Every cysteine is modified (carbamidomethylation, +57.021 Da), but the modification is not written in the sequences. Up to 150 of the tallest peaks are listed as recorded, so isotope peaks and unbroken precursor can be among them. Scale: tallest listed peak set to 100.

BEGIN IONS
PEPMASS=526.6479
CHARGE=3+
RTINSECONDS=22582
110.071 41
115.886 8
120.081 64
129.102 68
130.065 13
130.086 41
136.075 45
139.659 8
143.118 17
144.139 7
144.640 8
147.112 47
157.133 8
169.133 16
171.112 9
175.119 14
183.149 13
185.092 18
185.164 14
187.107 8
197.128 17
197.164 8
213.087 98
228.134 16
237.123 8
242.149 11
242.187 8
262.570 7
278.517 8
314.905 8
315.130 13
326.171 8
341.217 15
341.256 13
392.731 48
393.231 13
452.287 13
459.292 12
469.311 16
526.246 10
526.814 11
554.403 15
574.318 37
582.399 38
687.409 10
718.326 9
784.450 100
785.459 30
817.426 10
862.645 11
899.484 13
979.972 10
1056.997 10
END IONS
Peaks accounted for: 147.112 -> y1 +K; 459.292 -> y4 +QAI; 574.318 -> y5 +D; 687.409 -> y6 +L; 784.450 -> y7 +P; 392.731 -> y7^2; 899.484 -> y8 +D; 242.187 -> b2 +KL; 341.256 -> b3 +V; 469.311 -> b4 +Q; 582.399 -> b5 +I; 129.102 -> y1-H2O; 130.086 -> y1-NH3; 452.287 -> b4-NH3; 554.403 -> a5; 315.130 -> DQA internal; 326.171 -> IPD internal; 341.217 -> LVQ internal; 393.231 -> y7^2+i; 785.459 -> y7+i
Call: KLVQIPDPLDQAIK, 0.99
Cleavages seen: 10 of 13
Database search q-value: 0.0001
Neutral mass: 1576.922 Da
Stretches of unproven order: K1-L2, Q11-I13

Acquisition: Sample organism: Trichoplax sp. H2. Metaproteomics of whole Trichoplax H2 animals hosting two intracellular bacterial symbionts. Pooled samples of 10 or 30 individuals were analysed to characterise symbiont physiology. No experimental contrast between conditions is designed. Protease for the digest: trypsin. The instrument in this experiment was Q Exactive; ions were fragmented by HCD.